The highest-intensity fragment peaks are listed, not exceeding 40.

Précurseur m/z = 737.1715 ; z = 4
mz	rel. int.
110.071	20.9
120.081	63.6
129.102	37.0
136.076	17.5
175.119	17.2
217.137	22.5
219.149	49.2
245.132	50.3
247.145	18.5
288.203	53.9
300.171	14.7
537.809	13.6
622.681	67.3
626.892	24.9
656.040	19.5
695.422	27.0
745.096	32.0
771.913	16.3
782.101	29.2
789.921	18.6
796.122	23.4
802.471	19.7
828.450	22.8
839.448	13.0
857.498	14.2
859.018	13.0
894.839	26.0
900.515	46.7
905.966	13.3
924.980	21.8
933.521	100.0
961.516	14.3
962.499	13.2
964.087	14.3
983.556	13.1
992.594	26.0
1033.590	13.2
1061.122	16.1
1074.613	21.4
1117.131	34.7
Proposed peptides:
1. FVEALHQHGPLLDVHTALAIPRELLR - 0.99
Protein match: GTP cyclohydrolase FolE2 (folE2, B2ULP4)
Residues: 64-89
Species: Akkermansia muciniphila
Measured neutral mass: 2944.657 Da
Residues whose order the peaks leave open: F1-V2, A4-L5, H6-Q7, P10-L11, D13-V14, T16-L24
Interpreted peaks: {"y1": 175.119, "y2": 288.203, "y11++": 626.892, "y12++": 695.422, "y14++": 802.471, "y15++": 859.018, "y17++": 964.087, "y18++": 992.594, "y19++": 1061.122, "y21+++": 796.122, "y23+++": 857.498, "y24+++": 900.515, "b2": 247.145, "b8": 962.499, "b17-NH3++": 924.980, "a2": 219.149, "imm(H)": 110.071, "imm(F)": 120.081}

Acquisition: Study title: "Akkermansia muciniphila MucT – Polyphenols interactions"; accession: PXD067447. The sample under study is from Akkermansia muciniphila ATCC BAA-835. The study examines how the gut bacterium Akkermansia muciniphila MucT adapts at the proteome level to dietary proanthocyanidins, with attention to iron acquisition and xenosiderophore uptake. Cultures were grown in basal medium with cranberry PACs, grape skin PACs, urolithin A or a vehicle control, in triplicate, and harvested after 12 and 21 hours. The sample: strain: MucT (ATCC BAA-835); material: cells; medium: basal medium; treatment: vehicle control; time: 21 h. The proteins were cleaved with trypsin. Acquisition details: instrument Orbitrap Exploris 480, fragmentation HCD.